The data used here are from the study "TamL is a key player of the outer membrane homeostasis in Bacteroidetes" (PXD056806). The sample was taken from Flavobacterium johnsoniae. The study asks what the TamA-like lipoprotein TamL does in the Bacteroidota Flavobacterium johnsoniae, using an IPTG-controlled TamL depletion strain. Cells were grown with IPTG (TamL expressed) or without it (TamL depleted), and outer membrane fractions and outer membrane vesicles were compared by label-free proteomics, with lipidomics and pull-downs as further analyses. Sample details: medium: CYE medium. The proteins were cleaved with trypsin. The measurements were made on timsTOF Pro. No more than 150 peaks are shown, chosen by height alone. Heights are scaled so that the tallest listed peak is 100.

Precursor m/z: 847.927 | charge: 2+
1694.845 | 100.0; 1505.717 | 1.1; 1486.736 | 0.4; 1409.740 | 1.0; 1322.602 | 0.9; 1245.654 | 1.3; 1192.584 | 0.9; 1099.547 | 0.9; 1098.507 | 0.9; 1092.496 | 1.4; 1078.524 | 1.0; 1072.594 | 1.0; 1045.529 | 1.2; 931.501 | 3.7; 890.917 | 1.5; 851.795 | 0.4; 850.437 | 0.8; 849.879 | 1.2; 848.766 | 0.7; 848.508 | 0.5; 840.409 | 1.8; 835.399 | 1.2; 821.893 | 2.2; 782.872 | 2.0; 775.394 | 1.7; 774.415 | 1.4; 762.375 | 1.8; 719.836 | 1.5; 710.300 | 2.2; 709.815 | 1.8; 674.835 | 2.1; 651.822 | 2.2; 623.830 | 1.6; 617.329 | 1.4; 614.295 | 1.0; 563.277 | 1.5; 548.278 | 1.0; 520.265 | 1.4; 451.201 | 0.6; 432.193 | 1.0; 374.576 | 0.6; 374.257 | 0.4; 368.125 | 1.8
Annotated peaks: y5 617.329, y8 931.501, y9 1045.529, y11 1245.654, b6 563.277, b9 835.399, b11 1078.524, b12 1192.584, y14-17 1505.717, b5-18 432.193, b14-17^2 709.815, precursor 1694.845
First choice: TAGGYISNASRNENIK
Confidence in the match: probable, 90%
PTMs: none
Molecular formula: C70H115N23O26
Share of listed intensity explained: 75%
Order not fixed by the main ion series: T1-Y5, S10-R11, E13-K16